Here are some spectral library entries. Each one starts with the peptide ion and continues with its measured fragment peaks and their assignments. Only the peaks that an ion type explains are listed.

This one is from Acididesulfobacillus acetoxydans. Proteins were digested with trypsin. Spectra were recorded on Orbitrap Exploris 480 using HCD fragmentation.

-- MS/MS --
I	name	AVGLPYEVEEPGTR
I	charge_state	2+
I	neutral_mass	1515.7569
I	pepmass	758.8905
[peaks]
136.076  25 "imm(Y)"
143.119  17 "a2"
171.114  14 "b2"
175.121  13 "y1"
228.135  43 "b3"
390.168  8 "int(PYE)"
413.210  7 "y4-NH3"
430.244  14 "y4"
559.286  7 "y5"
588.783  25 "y10^2+"
688.328  10 "y6"
787.400  9 "y7"
916.445  20 "y8"
1079.503  11 "y9"
1176.559  100 "y10"
1346.655  8 "y12"
ID confidence: 0.99

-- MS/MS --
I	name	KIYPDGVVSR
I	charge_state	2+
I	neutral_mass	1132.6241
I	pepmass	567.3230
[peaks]
129.115  6 "imm(R)"
136.076  8 "imm(Y)"
175.120  20 "y1"
242.188  8 "b2"
272.126  5 "int(DGV)"
365.199  9 "y7^2+"
377.255  7 "a3"
387.241  9 "b3-H2O"
405.255  13 "b3"
446.734  25 "y8^2+"
517.312  24 "y5"
558.807  17 "precursor-NH3^2+"
632.342  7 "y6"
729.392  100 "y7"
892.457  77 "y8"
1005.545  28 "y9"
ID confidence: 0.99

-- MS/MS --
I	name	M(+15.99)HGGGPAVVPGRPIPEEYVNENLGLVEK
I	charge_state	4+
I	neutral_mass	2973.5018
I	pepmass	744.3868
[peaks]
102.056  17 "imm(E)"
110.072  21 "imm(H)"
129.103  30 "y1-H2O"
136.077  74 "imm(Y)"
171.150  37 "int(VV-CO)"
199.146  17 "int(VV)"
276.159  13 "y2"
285.104  20 "b2"
362.170  20 "b8^2+"
375.228  17 "y3"
545.335  38 "y5"
624.259  60 "b7"
658.420  14 "y6"
659.332  11 "b8-CH4SO"
671.857  33 "b14^2+"
723.328  83 "b8"
772.450  32 "y7"
784.909  12 "b16^2+"
822.404  31 "b9"
849.429  100 "b17^2+"
901.515  19 "y8"
930.962  59 "b18^2+"
980.500  19 "b19^2+"
1015.551  64 "y9"
1068.565  16 "y19-NH3^2+"
1077.080  45 "y19^2+"
1114.640  13 "y10"
ID confidence: 0.99

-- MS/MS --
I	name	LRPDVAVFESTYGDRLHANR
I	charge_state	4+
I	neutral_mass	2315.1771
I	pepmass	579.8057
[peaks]
102.055  1 "imm(E)"
120.081  22 "imm(F)"
127.087  5 "b2-NH3^2+"
175.120  4 "y1"
277.121  2 "int(FE)"
318.184  7 "b6-NH3^2+"
383.727  1 "y6^2+"
440.756  2 "b8-H2O^2+"
441.250  2 "b8-NH3^2+"
449.762  27 "b8^2+"
469.753  2 "y8^2+"
482.276  1 "b4"
551.286  2 "y9^2+"
601.812  3 "y10^2+"
645.324  10 "y11^2+"
652.382  8 "b6"
700.839  1 "y12-H2O^2+"
709.846  8 "y12^2+"
751.453  6 "b7"
774.871  2 "y13-NH3^2+"
783.382  8 "y13^2+"
832.916  2 "y14^2+"
881.497  1 "b8-NH3"
898.516  100 "b8"
ID confidence: 0.99